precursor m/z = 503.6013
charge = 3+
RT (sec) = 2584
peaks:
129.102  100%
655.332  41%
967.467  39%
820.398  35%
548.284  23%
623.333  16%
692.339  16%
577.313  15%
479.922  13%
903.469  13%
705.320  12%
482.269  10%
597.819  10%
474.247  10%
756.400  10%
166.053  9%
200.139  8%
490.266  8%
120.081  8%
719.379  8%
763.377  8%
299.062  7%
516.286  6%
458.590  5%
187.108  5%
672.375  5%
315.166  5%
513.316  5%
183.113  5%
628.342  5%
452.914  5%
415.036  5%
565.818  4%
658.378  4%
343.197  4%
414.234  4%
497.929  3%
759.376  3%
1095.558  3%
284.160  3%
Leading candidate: AKDVKFGADARALM(+15.99)
Conf.: 99%
PTMs: oxidation on M14
Formula: C65H109N19O20S
Monoisotopic mass: 1507.7817 Da
Neutral mass: 1507.782 Da
Fragment matches: y_1 (166.053), y_5 (577.313), y_6 (692.339), y_7 (763.377), y_8 (820.398), y_9 (967.467), y_10 (1095.558), y_10(2+) (548.284), y_11(2+) (597.819), y_12(2+) (655.332), y_13(2+) (719.379), y_13(3+) (479.922), b_2 (200.139), b_3 (315.166), b_4 (414.234), b_13(2+) (672.375), y_5-CH4SO (513.316), y_6-CH4SO (628.342), y_8-CH4SO (756.400), y_9-CH4SO (903.469), y_10-CH4SO(2+) (516.286), y_11-CH4SO(2+) (565.818), y_12-CH4SO(2+) (623.333), b_2-NH3 (183.113), parent-CH4SO(3+) (482.269), parent-NH3(3+) (497.929), internal KDV (343.197), internal DVKF (490.266), immonium F (120.081)

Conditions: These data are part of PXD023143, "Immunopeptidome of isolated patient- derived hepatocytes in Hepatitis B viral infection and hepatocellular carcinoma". Material from Homo sapiens was analysed. Sample details: extract: HLA-I bound peptides (immunoprecipitation). Data were acquired on peptides that had not been treated with a protease. Peptides were fragmented with HCD and the spectra were recorded on Orbitrap Fusion Lumos.